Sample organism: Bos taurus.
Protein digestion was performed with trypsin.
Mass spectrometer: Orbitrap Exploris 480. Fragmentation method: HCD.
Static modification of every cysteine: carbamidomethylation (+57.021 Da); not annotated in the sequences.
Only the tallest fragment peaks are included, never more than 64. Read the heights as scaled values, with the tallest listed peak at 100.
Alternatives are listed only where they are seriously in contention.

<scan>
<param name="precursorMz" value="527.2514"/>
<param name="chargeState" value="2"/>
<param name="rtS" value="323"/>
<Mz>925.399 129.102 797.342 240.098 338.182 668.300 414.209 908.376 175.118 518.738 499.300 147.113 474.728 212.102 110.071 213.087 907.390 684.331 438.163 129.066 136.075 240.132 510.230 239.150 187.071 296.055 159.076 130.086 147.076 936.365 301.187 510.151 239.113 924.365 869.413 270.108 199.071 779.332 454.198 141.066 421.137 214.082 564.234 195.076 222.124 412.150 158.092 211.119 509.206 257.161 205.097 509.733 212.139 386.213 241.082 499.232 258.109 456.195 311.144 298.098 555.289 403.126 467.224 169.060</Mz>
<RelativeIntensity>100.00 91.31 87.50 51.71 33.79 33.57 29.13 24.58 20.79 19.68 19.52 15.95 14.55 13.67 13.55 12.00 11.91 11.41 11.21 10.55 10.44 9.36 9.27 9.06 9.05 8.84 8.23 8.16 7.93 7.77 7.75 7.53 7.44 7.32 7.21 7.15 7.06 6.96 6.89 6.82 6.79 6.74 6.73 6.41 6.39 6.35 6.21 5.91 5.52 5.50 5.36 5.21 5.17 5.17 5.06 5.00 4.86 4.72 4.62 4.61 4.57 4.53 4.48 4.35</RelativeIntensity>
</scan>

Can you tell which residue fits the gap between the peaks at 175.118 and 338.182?
It works out to 163.064, which fits tyrosine (Y) (residue mass 163.063).

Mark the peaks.
175.118: y1; 338.182: y2; 467.224: y3; 668.300: y5; 797.342: y6; 925.399: y7; 257.161: b2; 158.092: y1-NH3; 779.332: y6-H2O; 907.390: y7-H2O; 908.376: y7-NH3; 454.198: y7-H2O 2+; 239.150: b2-H2O; 240.132: b2-NH3; 518.738: prec-NH3 2+; 240.098: int QE-H2O; 258.109: int QE; 136.075: imm. Y

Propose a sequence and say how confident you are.
KQESNEYR
Assignment confidence: near certain, 99%
Lower-ranked matches: none found